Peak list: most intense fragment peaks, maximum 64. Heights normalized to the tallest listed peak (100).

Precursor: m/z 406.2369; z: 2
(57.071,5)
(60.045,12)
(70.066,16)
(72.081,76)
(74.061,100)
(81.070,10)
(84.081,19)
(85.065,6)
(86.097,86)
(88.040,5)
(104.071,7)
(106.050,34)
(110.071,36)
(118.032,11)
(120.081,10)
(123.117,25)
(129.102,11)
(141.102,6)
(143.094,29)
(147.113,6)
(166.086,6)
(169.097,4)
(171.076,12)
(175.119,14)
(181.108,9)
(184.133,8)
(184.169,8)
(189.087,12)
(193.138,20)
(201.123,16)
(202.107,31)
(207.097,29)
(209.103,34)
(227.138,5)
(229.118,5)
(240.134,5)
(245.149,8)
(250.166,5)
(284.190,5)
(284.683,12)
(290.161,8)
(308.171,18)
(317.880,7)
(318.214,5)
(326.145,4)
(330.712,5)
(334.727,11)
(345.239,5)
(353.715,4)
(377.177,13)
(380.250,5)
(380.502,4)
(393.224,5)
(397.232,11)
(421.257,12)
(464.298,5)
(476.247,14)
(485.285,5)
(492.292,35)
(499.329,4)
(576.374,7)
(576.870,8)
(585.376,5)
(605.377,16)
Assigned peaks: y(1) +S 106.050 | y(2) +T 207.097 | b(2) +HA 209.103 | b(3) +V 308.171 | b(4) +I 421.257 | b(5) +A 492.292 | b(6) +L 605.377 | b(7)^2+ +T 353.715 | y(1)-18 88.040 | y(2)-18 189.087 | b(3)-18 290.161 | a(2) 181.108 | a(5) 464.298 | precursor-18^2+ 397.232 | immonium S 60.045 | immonium V 72.081 | immonium T 74.061 | immonium L/I 86.097 | immonium H 110.071
Top candidate: HAVIALTS, probability 0.99
Theoretical neutral mass: 810.4600 Da
Error: -0.9 ppm
Intensity explained: 56%

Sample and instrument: Proteins were proteolysed with trypsin. Fragment ions were generated by HCD.